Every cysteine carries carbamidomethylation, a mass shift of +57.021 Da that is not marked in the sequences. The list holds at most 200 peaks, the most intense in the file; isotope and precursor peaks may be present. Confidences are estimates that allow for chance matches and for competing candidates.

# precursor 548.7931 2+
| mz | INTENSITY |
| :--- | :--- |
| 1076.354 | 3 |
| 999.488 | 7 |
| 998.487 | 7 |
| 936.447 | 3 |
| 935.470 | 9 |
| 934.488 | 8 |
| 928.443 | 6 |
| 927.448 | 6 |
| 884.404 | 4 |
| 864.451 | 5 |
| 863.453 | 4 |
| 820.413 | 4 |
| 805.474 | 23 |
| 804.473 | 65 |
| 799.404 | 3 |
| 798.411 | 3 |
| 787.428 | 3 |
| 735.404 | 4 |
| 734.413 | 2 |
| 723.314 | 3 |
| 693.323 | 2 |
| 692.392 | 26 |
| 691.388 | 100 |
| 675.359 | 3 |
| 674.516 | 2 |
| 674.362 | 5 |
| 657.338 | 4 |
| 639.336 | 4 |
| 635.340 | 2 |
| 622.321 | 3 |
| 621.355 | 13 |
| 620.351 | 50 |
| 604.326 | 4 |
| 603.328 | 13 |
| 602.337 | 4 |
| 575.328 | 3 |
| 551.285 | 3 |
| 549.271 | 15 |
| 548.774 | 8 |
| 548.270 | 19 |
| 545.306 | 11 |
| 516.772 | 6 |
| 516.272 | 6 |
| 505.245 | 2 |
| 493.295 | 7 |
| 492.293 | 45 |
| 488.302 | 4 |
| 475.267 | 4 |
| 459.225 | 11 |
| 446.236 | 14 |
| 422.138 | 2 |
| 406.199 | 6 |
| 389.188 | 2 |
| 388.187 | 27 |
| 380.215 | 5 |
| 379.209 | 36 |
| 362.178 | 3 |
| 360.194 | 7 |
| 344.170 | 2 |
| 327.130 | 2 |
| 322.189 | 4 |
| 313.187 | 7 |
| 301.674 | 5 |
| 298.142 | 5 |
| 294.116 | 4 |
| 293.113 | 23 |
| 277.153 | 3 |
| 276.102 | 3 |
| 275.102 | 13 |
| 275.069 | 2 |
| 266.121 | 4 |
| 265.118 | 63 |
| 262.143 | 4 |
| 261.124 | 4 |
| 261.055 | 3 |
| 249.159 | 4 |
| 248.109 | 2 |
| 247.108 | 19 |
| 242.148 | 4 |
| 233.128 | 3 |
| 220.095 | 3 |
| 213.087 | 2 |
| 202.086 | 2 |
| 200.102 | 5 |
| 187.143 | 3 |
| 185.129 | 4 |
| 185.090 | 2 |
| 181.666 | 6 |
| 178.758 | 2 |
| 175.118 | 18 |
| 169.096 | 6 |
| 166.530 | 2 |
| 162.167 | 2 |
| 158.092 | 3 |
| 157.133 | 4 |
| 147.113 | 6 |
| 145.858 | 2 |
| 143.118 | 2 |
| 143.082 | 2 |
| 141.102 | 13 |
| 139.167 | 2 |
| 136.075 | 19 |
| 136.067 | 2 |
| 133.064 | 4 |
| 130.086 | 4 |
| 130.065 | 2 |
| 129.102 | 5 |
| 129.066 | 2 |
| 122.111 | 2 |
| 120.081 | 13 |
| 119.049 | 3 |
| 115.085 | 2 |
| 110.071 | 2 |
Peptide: EYLAQLGFR (99%)
Modifications: none | Chemical formula: C51H77N13O14 | Mass error: +0.3 ppm | Share of listed intensity explained: 65% | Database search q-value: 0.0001 | Organism: Mycobacterium tuberculosis
Marked peaks: 175.118 (y1); 322.189 (y2); 379.209 (y3); 492.293 (y4); 620.351 (y5); 691.388 (y6); 804.473 (y7); 293.113 (b2); 406.199 (b3); 158.092 (y1-NH3); 475.267 (y4-NH3); 603.328 (y5-NH3); 674.362 (y6-NH3); 275.102 (b2-H2O); 388.187 (b3-H2O); 459.225 (b4-H2O); 265.118 (a2); 157.133 (int(LA-CO)); 185.129 (int(LA)); 200.102 (int(AQ)); 242.148 (int(QL)); 249.159 (int(YL-CO)); 277.153 (int(YL)); 313.187 (int(LAQ)); 120.081 (imm. F); 136.075 (imm. Y); 266.121 (a2 isotope); 294.116 (b2 isotope); 380.215 (y3 isotope); 389.188 (b3-H2O isotope); 493.295 (y4 isotope); 604.326 (y5-NH3 isotope); 621.355 (y5 isotope); 675.359 (y6-NH3 isotope); 692.392 (y6 isotope); 805.474 (y7 isotope)

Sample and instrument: The origin of the sample is Mycobacterium tuberculosis H37Rv. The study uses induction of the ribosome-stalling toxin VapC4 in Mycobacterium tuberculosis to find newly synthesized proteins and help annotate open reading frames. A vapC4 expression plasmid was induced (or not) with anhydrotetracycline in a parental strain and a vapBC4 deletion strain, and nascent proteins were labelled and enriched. The sample was digested using trypsin. Instrument for these spectra: Orbitrap Eclipse.